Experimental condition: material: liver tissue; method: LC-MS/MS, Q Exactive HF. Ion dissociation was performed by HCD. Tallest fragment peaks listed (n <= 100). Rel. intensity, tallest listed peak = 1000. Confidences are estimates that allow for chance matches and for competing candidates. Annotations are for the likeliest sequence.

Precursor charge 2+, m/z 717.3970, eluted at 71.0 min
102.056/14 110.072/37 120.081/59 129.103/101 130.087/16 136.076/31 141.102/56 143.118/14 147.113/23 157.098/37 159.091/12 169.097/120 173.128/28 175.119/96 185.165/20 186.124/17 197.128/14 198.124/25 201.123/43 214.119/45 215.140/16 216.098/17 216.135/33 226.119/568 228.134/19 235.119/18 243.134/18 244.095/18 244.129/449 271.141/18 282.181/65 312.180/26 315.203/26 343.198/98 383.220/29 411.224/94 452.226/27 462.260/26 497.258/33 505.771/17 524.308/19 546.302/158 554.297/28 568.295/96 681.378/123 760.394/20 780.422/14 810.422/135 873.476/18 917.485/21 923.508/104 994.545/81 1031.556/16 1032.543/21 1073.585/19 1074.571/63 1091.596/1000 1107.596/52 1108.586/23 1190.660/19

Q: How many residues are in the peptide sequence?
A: Length: 13 residues.

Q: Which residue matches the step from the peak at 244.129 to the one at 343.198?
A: Measured gap 99.069 versus residue mass 99.068: a match to valine (V).

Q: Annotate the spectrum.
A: [(175.119, "y(1)+"), (312.180, "y(2)+"), (383.220, "y(3)+"), (497.258, "y(4)+"), (568.295, "y(5)+"), (681.378, "y(6)+"), (810.422, "y(7)+"), (923.508, "y(8)+"), (462.260, "y(8)++"), (994.545, "y(9)+"), (1091.596, "y(10)+"), (546.302, "y(10)++"), (1190.660, "y(11)+"), (244.129, "b(2)+"), (343.198, "b(3)+"), (1073.585, "y(10)-H2O+"), (1074.571, "y(10)-NH3+"), (226.119, "b(2)-H2O+"), (216.135, "a(2)+"), (315.203, "a(3)+"), (141.102, "PA-CO internal"), (169.097, "PA internal"), (197.128, "VP internal"), (215.140, "LE-CO internal"), (243.134, "LE internal"), (282.181, "PAL internal"), (411.224, "PALE internal"), (524.308, "PALEI internal"), (102.056, "immonium E"), (110.072, "immonium H")]

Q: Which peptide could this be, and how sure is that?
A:
#1 [Carbamyl]-SIVPALEIANAHR 0.99

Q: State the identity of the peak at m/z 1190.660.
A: At m/z 1190.660 the ion is y(11)+, which denotes the last 11 residues (VPALEIANAHR), charge 1+.